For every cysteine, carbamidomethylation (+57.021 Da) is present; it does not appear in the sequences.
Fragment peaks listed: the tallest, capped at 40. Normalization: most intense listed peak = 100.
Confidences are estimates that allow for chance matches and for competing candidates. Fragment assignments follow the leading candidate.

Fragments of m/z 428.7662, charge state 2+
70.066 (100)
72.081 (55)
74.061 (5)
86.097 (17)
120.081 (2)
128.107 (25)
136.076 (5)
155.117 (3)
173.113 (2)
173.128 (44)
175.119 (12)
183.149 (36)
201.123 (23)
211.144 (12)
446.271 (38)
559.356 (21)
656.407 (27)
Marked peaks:
y1 175.119
y4 446.271
y5 559.356
y6 656.407
b2 201.123
a2 173.128
internal PL-CO 183.149
internal PL 211.144
P immonium 70.066
V immonium 72.081
T immonium 74.061
L/I immonium 86.097
Candidates, best first:
  VTPLGTLR | near certain, 99%
Molecular formula: C38H69N11O11 | Theoretical neutral mass: 855.5178 Da | Precursor mass error: +0.1 ppm | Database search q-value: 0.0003 | Taxon: Escherichia coli | Observed mass: 855.518 Da | Residues the ladder does not order: V1-T2, G5-L7

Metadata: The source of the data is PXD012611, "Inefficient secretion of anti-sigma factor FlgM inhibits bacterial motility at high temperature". The sample was obtained from Escherichia coli. Sample conditions: run type: fraction series; material: cells; pool: peptides of all growth temperatures (37°C and 42°C); extract: high pH reversed-phase peptide fraction. Proteins were proteolysed with trypsin. Measurements were performed with Q Exactive as the instrument.